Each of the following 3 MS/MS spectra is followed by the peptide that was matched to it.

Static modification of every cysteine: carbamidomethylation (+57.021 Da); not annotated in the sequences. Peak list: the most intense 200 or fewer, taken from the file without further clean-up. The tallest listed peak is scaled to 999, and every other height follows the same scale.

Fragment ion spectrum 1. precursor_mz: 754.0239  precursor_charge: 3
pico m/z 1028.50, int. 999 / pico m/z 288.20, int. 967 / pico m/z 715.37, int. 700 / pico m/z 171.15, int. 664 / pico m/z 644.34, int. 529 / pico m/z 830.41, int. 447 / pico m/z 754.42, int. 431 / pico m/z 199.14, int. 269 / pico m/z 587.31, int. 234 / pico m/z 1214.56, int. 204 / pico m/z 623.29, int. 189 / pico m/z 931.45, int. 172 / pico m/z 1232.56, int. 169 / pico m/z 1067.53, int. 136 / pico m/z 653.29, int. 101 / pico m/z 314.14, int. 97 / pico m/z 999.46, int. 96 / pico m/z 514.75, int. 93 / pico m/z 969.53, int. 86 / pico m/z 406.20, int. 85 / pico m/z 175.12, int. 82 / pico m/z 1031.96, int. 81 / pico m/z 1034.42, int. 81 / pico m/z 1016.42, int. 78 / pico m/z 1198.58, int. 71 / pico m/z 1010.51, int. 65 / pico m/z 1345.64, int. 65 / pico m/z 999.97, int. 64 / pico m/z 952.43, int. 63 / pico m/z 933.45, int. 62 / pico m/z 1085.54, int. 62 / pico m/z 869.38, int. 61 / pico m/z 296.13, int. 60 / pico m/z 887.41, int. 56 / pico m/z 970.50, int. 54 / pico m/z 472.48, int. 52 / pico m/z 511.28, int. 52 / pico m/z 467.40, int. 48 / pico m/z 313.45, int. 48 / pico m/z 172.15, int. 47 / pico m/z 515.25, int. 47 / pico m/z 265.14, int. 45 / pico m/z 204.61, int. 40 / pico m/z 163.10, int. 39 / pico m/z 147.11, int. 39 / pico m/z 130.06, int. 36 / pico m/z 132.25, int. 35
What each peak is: 175.12 y1, 288.20 y2, 587.31 y5, 644.34 y6, 715.37 y7, 830.41 y8, 931.45 y9, 1028.50 y10, 514.75 y10²⁺, 952.43 y17²⁺, 199.14 b2, 1085.54 b10, 1232.56 b11, 1198.58 y12-CH4SO, 1345.64 y13-CH4SO, 1067.53 b10-H2O, 1214.56 b11-H2O, 171.15 a2, 296.13 int(PTD-H2O), 314.14 int(PTD), 172.15 a2+i
ID: VVTGLDHEFSM[Oxidation]PTDAGPSDIR [0.99]
Mods: oxidation on M11
Precursor mass error: +0.9 ppm
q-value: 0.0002
Protein: Protein transport protein sec16 (LOC113494061, A0A7E5VI51)

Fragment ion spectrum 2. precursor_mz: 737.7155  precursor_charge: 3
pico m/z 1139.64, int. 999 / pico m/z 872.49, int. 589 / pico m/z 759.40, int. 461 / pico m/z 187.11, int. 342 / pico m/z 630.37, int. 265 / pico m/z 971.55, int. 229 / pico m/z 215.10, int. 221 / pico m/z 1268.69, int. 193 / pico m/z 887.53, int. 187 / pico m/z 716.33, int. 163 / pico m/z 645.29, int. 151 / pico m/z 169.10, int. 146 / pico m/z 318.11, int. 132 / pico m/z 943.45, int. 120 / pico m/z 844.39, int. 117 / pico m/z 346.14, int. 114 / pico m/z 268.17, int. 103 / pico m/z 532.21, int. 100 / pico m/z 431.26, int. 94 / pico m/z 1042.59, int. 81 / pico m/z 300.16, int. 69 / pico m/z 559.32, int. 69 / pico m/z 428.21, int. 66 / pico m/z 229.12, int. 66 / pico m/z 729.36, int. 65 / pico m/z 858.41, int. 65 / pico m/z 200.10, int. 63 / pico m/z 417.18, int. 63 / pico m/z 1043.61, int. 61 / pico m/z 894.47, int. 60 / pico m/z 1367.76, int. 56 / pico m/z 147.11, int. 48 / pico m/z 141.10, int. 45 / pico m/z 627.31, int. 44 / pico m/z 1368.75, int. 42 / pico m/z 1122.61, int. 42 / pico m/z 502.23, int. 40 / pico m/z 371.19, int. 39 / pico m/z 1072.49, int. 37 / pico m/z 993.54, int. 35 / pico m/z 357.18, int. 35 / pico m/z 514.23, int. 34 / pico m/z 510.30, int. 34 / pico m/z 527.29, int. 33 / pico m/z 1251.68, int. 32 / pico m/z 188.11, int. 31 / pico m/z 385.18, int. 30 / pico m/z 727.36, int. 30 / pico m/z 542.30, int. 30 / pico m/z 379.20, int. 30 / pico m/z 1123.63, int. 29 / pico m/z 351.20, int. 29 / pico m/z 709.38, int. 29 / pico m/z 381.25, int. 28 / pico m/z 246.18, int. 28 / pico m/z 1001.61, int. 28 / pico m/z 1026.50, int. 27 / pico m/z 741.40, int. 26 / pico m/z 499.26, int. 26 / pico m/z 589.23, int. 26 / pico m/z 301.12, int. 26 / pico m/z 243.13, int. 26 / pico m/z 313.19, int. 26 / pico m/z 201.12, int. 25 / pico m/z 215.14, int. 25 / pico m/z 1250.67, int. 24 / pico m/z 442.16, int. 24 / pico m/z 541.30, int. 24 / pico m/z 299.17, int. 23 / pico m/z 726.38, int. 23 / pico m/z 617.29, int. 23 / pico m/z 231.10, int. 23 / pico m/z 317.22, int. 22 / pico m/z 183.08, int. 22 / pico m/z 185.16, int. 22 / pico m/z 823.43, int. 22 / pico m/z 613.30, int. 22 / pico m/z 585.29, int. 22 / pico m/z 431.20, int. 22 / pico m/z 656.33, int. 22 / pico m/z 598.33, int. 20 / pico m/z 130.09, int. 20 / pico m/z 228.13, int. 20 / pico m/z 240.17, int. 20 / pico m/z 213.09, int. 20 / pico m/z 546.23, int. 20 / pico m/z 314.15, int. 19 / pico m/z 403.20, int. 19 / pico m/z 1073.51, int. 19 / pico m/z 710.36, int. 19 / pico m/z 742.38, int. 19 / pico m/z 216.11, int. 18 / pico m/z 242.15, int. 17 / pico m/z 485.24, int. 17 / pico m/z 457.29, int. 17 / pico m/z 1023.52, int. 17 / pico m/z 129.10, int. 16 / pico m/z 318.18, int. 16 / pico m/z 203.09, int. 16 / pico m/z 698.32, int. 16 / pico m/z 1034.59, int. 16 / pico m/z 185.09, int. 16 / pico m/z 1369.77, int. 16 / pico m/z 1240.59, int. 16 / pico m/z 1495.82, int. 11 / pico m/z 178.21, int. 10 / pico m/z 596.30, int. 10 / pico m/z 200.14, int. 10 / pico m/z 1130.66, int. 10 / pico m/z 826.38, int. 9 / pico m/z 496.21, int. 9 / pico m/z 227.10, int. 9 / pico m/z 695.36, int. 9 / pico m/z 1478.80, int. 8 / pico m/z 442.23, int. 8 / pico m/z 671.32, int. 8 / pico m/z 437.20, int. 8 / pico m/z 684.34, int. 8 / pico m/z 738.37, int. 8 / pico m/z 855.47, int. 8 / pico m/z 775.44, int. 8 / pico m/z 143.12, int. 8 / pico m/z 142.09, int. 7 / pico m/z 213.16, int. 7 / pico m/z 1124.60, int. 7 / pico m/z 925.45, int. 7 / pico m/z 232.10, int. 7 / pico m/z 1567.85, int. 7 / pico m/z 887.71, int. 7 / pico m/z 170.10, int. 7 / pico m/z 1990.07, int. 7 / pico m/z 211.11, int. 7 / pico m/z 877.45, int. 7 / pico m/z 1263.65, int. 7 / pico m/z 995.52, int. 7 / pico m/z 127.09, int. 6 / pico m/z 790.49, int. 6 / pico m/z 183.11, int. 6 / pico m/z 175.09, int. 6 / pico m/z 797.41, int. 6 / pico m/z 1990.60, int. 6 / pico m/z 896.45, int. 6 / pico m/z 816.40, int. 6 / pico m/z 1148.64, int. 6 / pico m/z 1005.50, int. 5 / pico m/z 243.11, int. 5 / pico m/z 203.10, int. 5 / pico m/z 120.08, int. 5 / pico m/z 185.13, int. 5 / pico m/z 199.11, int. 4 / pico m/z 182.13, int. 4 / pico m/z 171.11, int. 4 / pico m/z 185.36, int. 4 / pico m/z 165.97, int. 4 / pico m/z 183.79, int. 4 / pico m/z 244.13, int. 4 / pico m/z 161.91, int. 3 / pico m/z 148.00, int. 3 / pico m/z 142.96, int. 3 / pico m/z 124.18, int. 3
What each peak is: 147.11 y1, 246.18 y2, 317.22 y3, 431.26 y4, 559.32 y5, 759.40 y7, 872.49 y8, 971.55 y9, 1042.59 y10, 1139.64 y11, 1268.69 y12, 1367.76 y13, 1495.82 y14, 215.10 b2, 346.14 b3, 417.18 b4, 532.21 b5, 645.29 b6, 716.33 b7, 844.39 b8, 943.45 b9, 1072.49 b10, 1240.59 b12, 129.10 y1-H2O, 130.09 y1-NH3, 542.30 y5-NH3, 855.47 y8-NH3, 1122.61 y11-NH3, 1250.67 y12-H2O, 698.32 b7-H2O, 826.38 b8-H2O, 925.45 b9-H2O, 187.11 a2, 816.40 a8, 141.10 int(PA-CO), 143.12 int(AV-CO), 169.10 int(PA), 171.11 int(AV), 175.09 int(MA-CO), 185.13 int(LA), 185.16 int(VI-CO), 199.11 int(EP-CO), 200.10 int(AQ), 200.14 int(QV-CO), 201.12 int(DL-CO), 203.09 int(MA), 213.16 int(VI), 215.14 int(IE-CO), 227.10 int(EP), 228.13 int(QV), 229.12 int(DL), 243.11 int(QN), 243.13 int(IE), 268.17 int(PAV), 299.17 int(AQV), 300.16 int(ADL), 313.19 int(LAQ), 314.15 int(AQN), 318.11 int(MAD), 357.18 int(QVE), 371.19 int(ADLA), 381.25 int(PAVI), 385.18 int(AQNA), 428.21 int(DLAQ), 431.20 int(MADL), 510.30 int(PAVIE), 170.10 int(PA)+i, 188.11 a2+i, 216.11 b2+i
ID: DVMADLAQVEPAVIEAQNAVK [0.99]
Mods: none
Precursor mass error: -0.3 ppm
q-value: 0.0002

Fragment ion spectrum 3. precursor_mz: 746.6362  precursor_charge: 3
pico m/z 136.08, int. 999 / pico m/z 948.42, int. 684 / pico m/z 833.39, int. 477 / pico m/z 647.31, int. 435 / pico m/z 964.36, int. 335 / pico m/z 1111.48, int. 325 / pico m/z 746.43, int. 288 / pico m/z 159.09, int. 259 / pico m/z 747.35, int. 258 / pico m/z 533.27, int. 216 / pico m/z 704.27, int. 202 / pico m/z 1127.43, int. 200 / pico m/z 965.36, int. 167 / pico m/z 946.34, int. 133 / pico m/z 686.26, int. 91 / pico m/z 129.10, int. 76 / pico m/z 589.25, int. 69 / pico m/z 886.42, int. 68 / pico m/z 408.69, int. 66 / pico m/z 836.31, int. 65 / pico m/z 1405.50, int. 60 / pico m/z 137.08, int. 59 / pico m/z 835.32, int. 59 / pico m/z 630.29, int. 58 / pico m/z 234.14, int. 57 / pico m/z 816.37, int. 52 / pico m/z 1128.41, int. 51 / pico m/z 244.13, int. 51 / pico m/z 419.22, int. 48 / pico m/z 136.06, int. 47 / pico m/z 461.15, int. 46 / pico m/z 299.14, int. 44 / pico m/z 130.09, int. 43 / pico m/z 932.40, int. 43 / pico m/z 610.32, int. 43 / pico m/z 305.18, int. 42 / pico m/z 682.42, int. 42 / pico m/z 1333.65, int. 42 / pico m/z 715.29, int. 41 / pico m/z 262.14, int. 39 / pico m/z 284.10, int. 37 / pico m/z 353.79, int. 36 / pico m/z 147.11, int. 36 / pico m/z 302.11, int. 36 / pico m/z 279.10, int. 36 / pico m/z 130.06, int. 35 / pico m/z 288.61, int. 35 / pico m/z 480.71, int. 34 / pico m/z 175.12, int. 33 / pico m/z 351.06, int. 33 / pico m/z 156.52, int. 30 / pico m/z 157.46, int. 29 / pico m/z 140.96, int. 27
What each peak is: 147.11 y1, 234.14 y2, 305.18 y3, 419.22 y4, 533.27 y5, 647.31 y6, 833.39 y7, 948.42 y8, 1111.48 y9, 244.13 b2, 589.25 b5, 704.27 b6, 835.32 b7, 964.36 b8, 1127.43 b9, 1405.50 b11, 129.10 y1-H2O, 130.09 y1-NH3, 630.29 y6-NH3, 816.37 y7-NH3, 408.69 y7-NH3²⁺, 686.26 b6-H2O, 946.34 b8-H2O, 279.10 int(YD), 302.11 int(DW), 461.15 int(TEDD), 136.08 immonium Y, 159.09 immonium W, 137.08 immonium Y+i
ID: DKTEDDMEYYDWNNNASK [0.99]
Mods: none
Precursor mass error: +0.6 ppm
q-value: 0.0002
Protein: 28S ribosomal protein S35, mitochondrial (LOC113508990, A0A7E5X5V2)

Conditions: Organisms in this study: Spodoptera frugiperda and Trichoplusia ni. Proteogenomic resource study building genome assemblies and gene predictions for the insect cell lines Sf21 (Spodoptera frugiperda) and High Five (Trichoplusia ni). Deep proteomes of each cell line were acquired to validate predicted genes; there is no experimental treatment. Peptides were generated by digestion with trypsin. Fragments with a clear isotope pattern were recalculated as singly charged ions.